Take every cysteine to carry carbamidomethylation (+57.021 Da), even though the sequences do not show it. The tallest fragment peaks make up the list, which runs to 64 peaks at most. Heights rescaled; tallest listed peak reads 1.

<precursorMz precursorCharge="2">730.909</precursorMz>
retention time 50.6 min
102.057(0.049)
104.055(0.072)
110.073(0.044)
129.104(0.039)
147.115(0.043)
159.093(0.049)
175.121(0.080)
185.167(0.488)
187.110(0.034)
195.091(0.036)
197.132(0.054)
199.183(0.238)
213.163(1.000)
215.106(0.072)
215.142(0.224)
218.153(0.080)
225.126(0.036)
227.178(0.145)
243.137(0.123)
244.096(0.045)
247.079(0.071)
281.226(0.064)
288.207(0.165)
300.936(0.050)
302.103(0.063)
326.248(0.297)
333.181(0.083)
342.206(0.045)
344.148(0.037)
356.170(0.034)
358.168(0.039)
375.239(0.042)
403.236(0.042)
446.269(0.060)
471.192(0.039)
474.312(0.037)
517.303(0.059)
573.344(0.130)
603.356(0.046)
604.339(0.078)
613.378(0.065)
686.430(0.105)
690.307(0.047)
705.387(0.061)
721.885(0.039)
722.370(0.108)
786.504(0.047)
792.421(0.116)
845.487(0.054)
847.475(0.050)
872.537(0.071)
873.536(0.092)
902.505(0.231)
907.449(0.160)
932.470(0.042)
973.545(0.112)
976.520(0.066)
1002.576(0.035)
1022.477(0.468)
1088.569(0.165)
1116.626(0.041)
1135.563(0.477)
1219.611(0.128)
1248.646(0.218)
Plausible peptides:
- VLILDDSTSALDAK [secure]
Formula: C63H109N15O24; Calculated mass: 1459.7770 Da; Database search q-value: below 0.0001; Protein: ABC transporter ATP-binding protein/permease (MX635_11705, A0AAW8RHD1); Organism: Carnobacterium divergens
Peak labels: 129.104 -> y1-H2O | 147.115 -> y1 | 185.167 -> a2 | 199.183 -> LI-CO internal | 213.163 -> b2 | 218.153 -> y2 | 227.178 -> LI internal | 326.248 -> b3 | 333.181 -> y3 | 342.206 -> ILD internal | 344.148 -> LDD internal | 446.269 -> y4 | 517.303 -> y5 | 604.339 -> y6 | 705.387 -> y7 | 792.421 -> y8 | 907.449 -> y9 | 1022.477 -> y10 | 1135.563 -> y11 | 1248.646 -> y12
Apparently also in the isolation window: EIMDAGIEEVSIR, charge 2, m/z 731.38; its peaks: 175.121 -> y1 | 243.137 -> b2 | 288.207 -> y2 | 375.239 -> y3 | 474.312 -> y4 | 603.356 -> y5 | 845.487 -> y7 | 902.505 -> y8 | 973.545 -> y9 | 1088.569 -> y10 | 1219.611 -> y11

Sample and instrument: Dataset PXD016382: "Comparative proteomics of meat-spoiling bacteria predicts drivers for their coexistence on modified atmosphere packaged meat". Sample details: material: bacterial cells; medium: meat simulation medium; time: exponential growth phase. Digestion was done with trypsin. Recorded with HCD fragmentation (instrument: Q Exactive HF-X).